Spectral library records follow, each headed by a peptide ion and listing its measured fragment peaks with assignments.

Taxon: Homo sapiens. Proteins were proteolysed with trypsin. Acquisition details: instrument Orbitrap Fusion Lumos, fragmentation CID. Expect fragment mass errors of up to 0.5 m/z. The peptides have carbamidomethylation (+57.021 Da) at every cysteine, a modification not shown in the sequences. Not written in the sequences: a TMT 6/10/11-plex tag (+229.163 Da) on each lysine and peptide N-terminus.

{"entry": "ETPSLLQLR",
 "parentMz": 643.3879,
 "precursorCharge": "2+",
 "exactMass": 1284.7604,
 "productMz": [826.55, 621.41, 634.54, 757.51, 927.64, 1128.65, 870.53, 359.28, 460.29, 998.65, 1127.70, 1131.69, 1130.67, 1111.75, 1129.58, 622.35, 1056.68, 670.33, 416.28, 626.53, 331.25, 612.69, 230.16, 613.58, 628.71, 729.54, 529.30, 472.57, 432.24, 625.53, 623.12, 376.28, 631.58, 883.54, 928.54, 827.64, 944.51, 579.04, 616.38, 562.36, 435.82, 910.62, 512.31, 382.24, 739.53, 999.47, 871.19, 563.34, 611.62, 842.62, 943.47, 911.78, 818.49, 377.31, 690.43, 495.25, 447.38, 271.15, 632.62, 627.56, 1110.70, 399.33, 689.41, 442.19],
 "int": [100, 98, 79, 65, 61, 51, 50, 46, 45, 43, 35, 33, 32, 27, 27, 25, 19, 19, 18, 17, 17, 15, 15, 14, 14, 12, 11, 11, 11, 11, 10, 10, 10, 9, 9, 9, 9, 8, 8, 8, 8, 7, 7, 6, 6, 5, 5, 5, 5, 5, 5, 5, 5, 5, 5, 5, 5, 4, 4, 4, 4, 4, 4, 4],
 "label": ["y7", "", "precursor-H2O(2+)", "b5", "y8", "", "b6", "b1", "b2", "b7", "", "", "", "b8", "", "", "", "", "y3", "", "a1", "", "", "", "", "y6", "a3 or y4", "", "a2", "y5-NH3", "", "", "", "", "y8 iso1", "y7 iso1", "", "", "a4", "", "", "y8-NH3", "y4-NH3", "", "b5-H2O", "b7 iso1", "", "", "", "a6", "", "y8-NH3 iso1", "", "", "", "", "", "y2-NH3", "", "", "", "y3-NH3", "", "b2-H2O"]}
Chance of being right: 99%

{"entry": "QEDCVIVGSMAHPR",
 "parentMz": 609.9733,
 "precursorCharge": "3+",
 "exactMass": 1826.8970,
 "productMz": [755.41, 861.49, 854.51, 974.54, 487.78, 778.94, 409.25, 698.35, 480.28, 537.32, 800.07, 762.39, 427.74, 431.27, 272.19, 385.75, 671.40, 565.86, 967.64, 484.29, 575.07, 756.31, 378.25, 489.43, 862.38, 855.45, 1073.67, 757.62, 650.25, 588.54, 419.92, 349.73, 764.96, 836.46, 617.25, 578.01, 574.39, 665.82, 856.58, 381.73, 576.52, 975.47, 417.33, 426.83, 462.24, 1419.76, 602.34, 793.34, 662.68, 376.31, 557.43, 600.24, 737.39, 708.23, 699.35, 710.44, 363.13, 490.39, 1199.68, 601.05, 418.64, 369.17, 763.33, 589.47],
 "int": [100, 86, 58, 47, 42, 41, 25, 24, 24, 22, 22, 22, 21, 19, 17, 17, 15, 13, 12, 12, 12, 11, 11, 10, 10, 8, 8, 8, 8, 7, 7, 7, 7, 7, 7, 7, 6, 6, 6, 5, 5, 5, 5, 5, 5, 5, 4, 4, 4, 4, 4, 4, 4, 4, 4, 4, 3, 3, 3, 3, 3, 3, 3, 3],
 "label": ["y7", "b5", "y8", "b6", "b6(2+)", "b12(2+)", "y3", "y6", "y4", "b7(2+)", "", "b4", "y8(2+)", "b5(2+)", "y2", "", "y12(2+)", "b8(2+)", "y9", "y9(2+)", "", "y7 iso1", "y7(2+)", "", "b5 iso1", "y8 iso1", "b7", "", "", "", "", "y6(2+)", "", "y8-H2O", "", "", "a3", "b10-H2O(2+)", "", "", "", "b6 iso1", "", "", "y4-H2O", "b11", "b3", "", "", "", "", "", "y7-H2O", "", "y6 iso1", "b11(2+)", "", "", "b9-H2O", "", "", "", "b4 iso1", ""]}
Chance of being right: 99%

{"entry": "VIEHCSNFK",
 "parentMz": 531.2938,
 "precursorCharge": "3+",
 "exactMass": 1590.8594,
 "productMz": [510.02, 495.21, 434.81, 724.48, 525.54, 523.25, 509.36, 708.51, 376.31, 354.77, 519.73, 513.39, 571.39, 420.83, 637.43, 442.73, 608.82, 478.30, 718.02, 432.90, 363.33, 501.26, 514.42, 522.37, 515.76, 502.44, 511.28, 503.77, 489.46, 719.19, 884.50, 546.36, 595.00, 709.48, 499.31, 487.25, 545.70, 473.11, 686.49, 753.53, 707.56, 685.54, 230.18, 389.31, 345.23, 717.34, 469.37, 725.48, 620.44, 516.92, 504.59, 680.47, 478.99, 521.33, 498.46, 433.77, 329.27, 733.47, 627.64, 465.27, 535.53, 492.56, 377.33, 677.45],
 "int": [100, 18, 17, 15, 14, 13, 13, 12, 10, 9, 9, 9, 9, 9, 8, 6, 5, 5, 5, 5, 5, 4, 4, 4, 3, 3, 3, 3, 3, 3, 3, 3, 3, 3, 3, 2, 2, 2, 2, 2, 2, 2, 2, 2, 2, 2, 2, 2, 2, 2, 2, 2, 1, 1, 1, 1, 1, 1, 1, 1, 1, 1, 1, 1],
 "label": ["", "", "b5(2+)", "y4", "precursor-H2O(3+)", "y2", "", "b4", "y1", "b4(2+)", "", "", "b3", "", "y3", "y5(2+)", "b8(2+)", "b6(2+)", "", "", "", "", "", "", "", "", "y6(2+)", "", "", "", "y5", "", "", "b4 iso1", "", "", "", "", "", "", "", "", "", "", "", "", "", "y4 iso1", "", "", "", "", "", "", "", "", "", "", "", "", "", "", "y1 iso1", ""]}
Chance of being right: 99%